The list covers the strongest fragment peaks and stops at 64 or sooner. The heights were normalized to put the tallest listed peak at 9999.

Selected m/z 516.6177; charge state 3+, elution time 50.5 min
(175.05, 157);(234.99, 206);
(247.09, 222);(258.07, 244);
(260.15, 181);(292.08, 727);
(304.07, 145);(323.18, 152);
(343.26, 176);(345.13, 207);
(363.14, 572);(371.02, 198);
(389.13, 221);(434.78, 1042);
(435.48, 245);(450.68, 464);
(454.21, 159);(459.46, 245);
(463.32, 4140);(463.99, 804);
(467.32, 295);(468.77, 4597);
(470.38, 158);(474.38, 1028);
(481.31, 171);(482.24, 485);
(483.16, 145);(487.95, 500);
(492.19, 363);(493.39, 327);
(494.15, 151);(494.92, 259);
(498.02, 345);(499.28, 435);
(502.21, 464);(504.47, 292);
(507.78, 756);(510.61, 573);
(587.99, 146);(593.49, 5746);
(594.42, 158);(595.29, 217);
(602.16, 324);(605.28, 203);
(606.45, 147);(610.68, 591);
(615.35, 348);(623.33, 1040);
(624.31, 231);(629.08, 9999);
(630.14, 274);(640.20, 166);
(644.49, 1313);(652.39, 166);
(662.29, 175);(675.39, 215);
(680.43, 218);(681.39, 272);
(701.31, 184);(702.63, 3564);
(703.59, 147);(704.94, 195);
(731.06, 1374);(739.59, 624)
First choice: SGFAFIGPRPETIR (confidence 0.99)
Elemental formula: C71H110N20O19; Theoretical neutral mass: 1546.8256 Da; Error: +3.7 ppm; Bond coverage: 7 of 13; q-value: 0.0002; Taxon: Acidithiobacillus caldus; Order taken from the database: F5-I6, P8-R9, P10-R14
Fragment annotation: 615.35 = y5, 434.78 = y7++, 463.32 = y8++, 593.49 = y10++, 629.08 = y11++, 702.63 = y12++, 468.77 = y12+++, 731.06 = y13++, 292.08 = b3, 363.14 = b4, 623.33 = b6, 680.43 = b7, 467.32 = b9++, 345.13 = b4-H2O, 492.19 = b5-H2O, 605.28 = b6-H2O, 624.31 = b6 isotope

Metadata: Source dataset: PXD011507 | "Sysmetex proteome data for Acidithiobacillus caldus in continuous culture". The sample derives from Acidithiobacillus caldus. The sample: strain: DSM 8584; genome: GCF_000175575.2; setting: axenic continuous culture, 38 °C; medium: Mackintosh basal salt medium with 5 mM potassium tetrathionate, pH 2.0. The protease here was trypsin. The spectra come from LTQ Orbitrap Elite, and fragmentation was by CID. The fragment scans are low resolution (about ±0.5 m/z).